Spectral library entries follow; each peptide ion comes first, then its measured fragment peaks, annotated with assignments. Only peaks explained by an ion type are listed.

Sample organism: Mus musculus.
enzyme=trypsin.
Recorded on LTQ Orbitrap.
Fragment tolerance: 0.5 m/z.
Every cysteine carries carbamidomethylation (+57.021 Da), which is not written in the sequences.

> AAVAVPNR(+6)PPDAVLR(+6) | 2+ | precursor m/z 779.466
• 242.1 | 26 b3
• 277.3 | 25 y2-NH3
• 285.1 | 25 a4
• 313.3 | 28 b4
• 376.3 | 33 y3-NH3
• 387.3 | 32 y7 2+
• 446.3 | 34 y4-H2O
• 464.3 | 743 y4
• 465.4 | 49 y4 isotope
• 574.0 | 57 y10 2+
• 579.4 | 28 y5
• 623.4 | 85 b7
• 659.0 | 31 y12 2+
• 743.8 | 155 y14 2+
• 757.5 | 51 a8
• 770.5 | 65 prec-H2O 2+
• 785.5 | 24 b8
• 1094.6 | 1000 b11
• 1095.7 | 449 b11 isotope
• 1129.7 | 227 y10-NH3
• 1130.7 | 89 y10-NH3 isotope
• 1146.7 | 33 y10
• 1165.7 | 34 b12
• 1264.7 | 34 b13
• 1349.8 | 30 a14
• 1377.7 | 123 b14
• 1378.7 | 64 b14 isotope
Reliability: 99%

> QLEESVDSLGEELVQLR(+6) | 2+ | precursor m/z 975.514
• 422.3 | 419 y3
• 482.1 | 73 b4-H2O
• 521.3 | 222 y4
• 634.4 | 163 y5
• 668.3 | 123 b6-H2O
• 763.4 | 276 y6
• 783.3 | 158 b7-H2O
• 801.1 | 72 b7
• 892.3 | 181 y7
• 932.4 | 89 y8-NH3
• 949.4 | 1000 y8
• 950.5 | 201 y8 isotope
• 966.5 | 286 prec-H2O 2+
• 1001.3 | 67 b9
• 1062.4 | 159 y9
• 1063.5 | 56 y9 isotope
• 1149.5 | 347 y10
• 1150.4 | 72 y10 isotope
• 1264.4 | 408 y11
• 1265.5 | 122 y11 isotope
• 1298.3 | 57 b12-H2O
• 1363.5 | 56 y12
• 1429.5 | 89 b13
• 1450.7 | 122 y13
• 1451.7 | 76 y13 isotope
• 1528.5 | 184 b14
• 1529.5 | 64 b14 isotope
• 1579.6 | 60 y14
• 1580.7 | 63 y14 isotope
• 1709.0 | 73 y15
• 1769.6 | 79 b16
Reliability: 99%

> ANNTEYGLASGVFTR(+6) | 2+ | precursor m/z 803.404
• 429.4 | 388 y3
• 513.3 | 109 b5-NH3
• 528.3 | 104 y4
• 530.1 | 150 b5
• 585.4 | 570 y5
• 672.3 | 856 y6
• 675.4 | 74 b6-H2O
• 676.1 | 102 b6-NH3
• 733.2 | 126 b7-NH3
• 794.3 | 1000 prec-H2O 2+
• 845.4 | 296 b8-H2O
• 846.6 | 166 b8-H2O isotope
• 913.2 | 304 y9
• 916.3 | 133 b9-H2O
• 934.5 | 288 b9
• 1003.5 | 165 b10-H2O
• 1076.4 | 569 y10
• 1077.3 | 172 y10 isotope
• 1177.4 | 368 b12
• 1306.7 | 98 y12
Reliability: 99%

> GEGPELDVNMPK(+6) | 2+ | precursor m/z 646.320
• 250.3 | 215 y2
• 381.3 | 70 y3
• 452.2 | 61 b5-H2O
• 470.2 | 31 b5
• 476.2 | 100 y8 2+
• 495.2 | 124 y4
• 524.6 | 482 y9 2+
• 553.1 | 1000 y10 2+
• 565.3 | 96 b6-H2O
• 583.2 | 132 b6
• 594.2 | 128 y5
• 637.3 | 307 prec-H2O 2+
• 670.3 | 63 a7
• 680.3 | 45 b7-H2O
• 698.3 | 43 b7
• 709.3 | 481 y6
• 779.4 | 30 b8-H2O
• 797.3 | 80 b8
• 822.3 | 212 y7
• 893.4 | 24 b9-H2O
• 894.3 | 37 b9-NH3
• 911.5 | 29 b9
• 951.3 | 60 y8
• 1024.2 | 110 b10-H2O
• 1025.2 | 149 b10-NH3
• 1042.3 | 279 b10
• 1048.4 | 45 y9
• 1105.3 | 103 y10
Reliability: 99%

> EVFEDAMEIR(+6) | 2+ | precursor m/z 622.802
• 181.3 | 141 y1
• 211.2 | 43 b2-H2O
• 229.1 | 67 b2
• 277.3 | 240 y2-NH3
• 294.2 | 524 y2
• 423.4 | 689 y3
• 487.1 | 104 b4-H2O
• 505.2 | 67 b4
• 508.7 | 674 y8 2+
• 554.3 | 1000 y4
• 602.1 | 190 b5-H2O
• 613.4 | 372 prec-H2O 2+
• 673.2 | 855 b6-H2O
• 691.2 | 56 b6
• 740.3 | 955 y6
• 822.2 | 152 b7
• 869.3 | 610 y7
• 951.2 | 145 b8
• 1016.5 | 644 y8
• 1017.6 | 57 y8 isotope
Reliability: 99%

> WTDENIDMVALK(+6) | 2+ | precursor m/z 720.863
• 288.2 | 148 b2
• 337.2 | 334 y3
• 436.4 | 231 y4
• 532.3 | 207 b4
• 567.3 | 350 y5
• 568.2 | 82 y5 isotope
• 629.2 | 210 b5-NH3
• 682.3 | 854 y6
• 683.3 | 110 y6 isotope
• 711.7 | 809 prec-H2O 2+
• 742.2 | 280 b6-NH3
• 795.3 | 313 y7
• 857.3 | 100 b7-NH3
• 909.3 | 500 y8
• 1038.5 | 229 y9
• 1039.5 | 97 y9 isotope
• 1104.5 | 193 b9
• 1153.2 | 1000 y10
• 1154.4 | 506 y10 isotope
• 1236.5 | 84 y11-H2O
• 1254.4 | 200 y11
• 1255.6 | 78 y11 isotope
Reliability: 99%